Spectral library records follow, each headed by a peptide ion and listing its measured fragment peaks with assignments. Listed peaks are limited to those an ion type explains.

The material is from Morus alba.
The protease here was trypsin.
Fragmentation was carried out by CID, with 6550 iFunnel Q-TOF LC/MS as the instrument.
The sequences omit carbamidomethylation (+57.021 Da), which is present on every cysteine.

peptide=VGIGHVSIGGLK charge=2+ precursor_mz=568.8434
72.080 56 imm. V
84.079 50 imm. K-NH3
86.096 100 imm. L/I
129.102 59 a2
147.110 91 y1
374.238 28 y4
405.734 54 y8^2+
434.248 35 y9^2+
490.793 30 y10^2+
563.331 22 b6
574.354 39 y6
810.474 20 y8
867.497 28 y9
877.491 39 b10
ID confidence: 0.99

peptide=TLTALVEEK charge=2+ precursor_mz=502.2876
84.044 8 imm. E-H2O
86.097 29 imm. L/I
147.111 9 y1
187.143 99 a2
215.139 51 b2
276.150 15 y2
316.186 5 b3
369.211 12 b4-H2O
395.222 7 y7^2+
405.195 13 y3
493.281 31 p-H2O^2+
500.312 5 b5
504.269 7 y4
688.384 16 y6
789.437 100 y7
ID confidence: 0.99

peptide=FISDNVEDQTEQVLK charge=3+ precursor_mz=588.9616
60.045 18 imm. S
72.080 100 imm. V
74.059 43 y1^2+
84.043 52 imm. E-H2O
86.096 73 imm. L/I
87.054 18 imm. N
101.069 20 imm. Q
102.055 85 imm. E
120.080 52 imm. F
129.101 19 y1-H2O
147.112 75 y1
233.163 100 a2
260.194 51 y2
261.159 27 b2
317.107 23 SDN internal
359.260 17 y3
470.291 25 y4-NH3
577.262 45 b5
616.361 35 y5
659.311 20 b6-NH3
717.413 32 y6
752.858 18 y13^2+
828.447 20 y7-NH3
960.497 40 y8
ID confidence: 0.99

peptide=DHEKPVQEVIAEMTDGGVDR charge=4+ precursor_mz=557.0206
72.080 34 imm. V
84.043 13 imm. E-H2O
86.096 10 imm. L/I
88.038 10 a1
104.052 100 imm. M
223.619 7 y4^2+
353.679 18 b6^2+
382.135 10 b3
416.688 7 y8-H2O^2+
446.237 13 y4
482.232 7 b8^2+
503.256 37 y5
510.228 8 b4
531.773 20 b9^2+
536.601 20 b14^3+
552.511 36 p-H2O^4+
552.771 29 p-NH3^4+
553.022 9 p-NH3^4+ isotope
588.307 11 b10^2+
601.262 10 y6-NH3
618.284 27 y6
623.825 13 b11^2+
631.800 13 y12^2+
688.349 42 b12^2+
689.336 9 b6-NH3
719.332 16 y7
1062.504 7 b9
ID confidence: 0.99